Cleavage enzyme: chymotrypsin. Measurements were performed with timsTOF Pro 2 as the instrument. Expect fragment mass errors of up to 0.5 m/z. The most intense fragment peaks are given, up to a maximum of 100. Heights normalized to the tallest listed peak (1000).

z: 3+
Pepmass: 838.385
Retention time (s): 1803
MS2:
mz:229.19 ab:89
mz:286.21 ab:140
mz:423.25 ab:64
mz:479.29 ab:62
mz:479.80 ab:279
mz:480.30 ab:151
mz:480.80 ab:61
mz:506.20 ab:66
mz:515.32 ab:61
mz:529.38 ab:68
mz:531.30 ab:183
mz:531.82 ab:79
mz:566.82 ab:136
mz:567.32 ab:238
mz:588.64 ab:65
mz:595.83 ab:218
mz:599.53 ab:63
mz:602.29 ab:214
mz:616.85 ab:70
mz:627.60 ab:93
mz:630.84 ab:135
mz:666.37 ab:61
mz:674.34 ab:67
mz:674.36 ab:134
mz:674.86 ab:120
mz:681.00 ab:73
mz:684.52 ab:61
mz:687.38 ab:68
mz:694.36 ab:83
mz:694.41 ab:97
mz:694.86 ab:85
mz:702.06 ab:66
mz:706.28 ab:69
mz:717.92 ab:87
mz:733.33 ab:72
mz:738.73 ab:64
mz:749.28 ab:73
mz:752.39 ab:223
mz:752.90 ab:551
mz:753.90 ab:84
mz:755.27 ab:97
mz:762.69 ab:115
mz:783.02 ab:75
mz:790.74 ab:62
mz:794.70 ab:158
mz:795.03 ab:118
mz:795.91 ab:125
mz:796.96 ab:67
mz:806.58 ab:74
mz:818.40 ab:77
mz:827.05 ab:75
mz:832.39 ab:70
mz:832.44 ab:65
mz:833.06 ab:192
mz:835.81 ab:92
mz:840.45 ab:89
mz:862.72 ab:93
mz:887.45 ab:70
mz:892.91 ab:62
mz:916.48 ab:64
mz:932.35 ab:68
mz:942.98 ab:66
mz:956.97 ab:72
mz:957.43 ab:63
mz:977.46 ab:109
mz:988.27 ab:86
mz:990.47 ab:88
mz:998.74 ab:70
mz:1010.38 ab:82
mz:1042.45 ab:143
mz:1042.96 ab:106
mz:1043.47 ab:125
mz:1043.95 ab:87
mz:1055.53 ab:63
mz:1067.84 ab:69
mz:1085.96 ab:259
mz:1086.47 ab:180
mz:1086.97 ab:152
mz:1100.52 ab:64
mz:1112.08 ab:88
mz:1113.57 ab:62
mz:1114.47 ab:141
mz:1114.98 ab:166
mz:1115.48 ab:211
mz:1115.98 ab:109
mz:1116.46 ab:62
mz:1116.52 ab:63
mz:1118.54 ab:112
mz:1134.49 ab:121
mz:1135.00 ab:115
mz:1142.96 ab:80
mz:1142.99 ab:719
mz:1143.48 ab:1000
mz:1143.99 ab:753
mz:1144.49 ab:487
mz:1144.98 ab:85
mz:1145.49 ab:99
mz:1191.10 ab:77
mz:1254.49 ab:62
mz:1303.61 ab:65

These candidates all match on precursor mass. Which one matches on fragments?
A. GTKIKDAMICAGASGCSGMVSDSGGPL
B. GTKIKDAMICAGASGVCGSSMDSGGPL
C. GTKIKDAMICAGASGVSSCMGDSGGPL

Chosen: C (GTKIKDAMICAGASGVSSCMGDSGGPL). The b and y ions that match come to 16 for A, 17 for B and 19 for C.

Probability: 0.99
Annotation:
b25²⁺	1143.48
b9²⁺	479.80
b23²⁺	1085.96
b16²⁺	752.39
y7	602.29
b11-NH3	1115.48
b10²⁺ or b17³⁺	531.30
b24²⁺	1114.98
b22²⁺	1042.45
y3	286.21
b11²⁺	566.82
b13²⁺	630.84
b14²⁺	674.36
b26³⁺	795.03
b25³⁺	762.69
y2	229.19
y11	1010.38
y9-H2O	818.40
y8	733.33
b8²⁺	423.25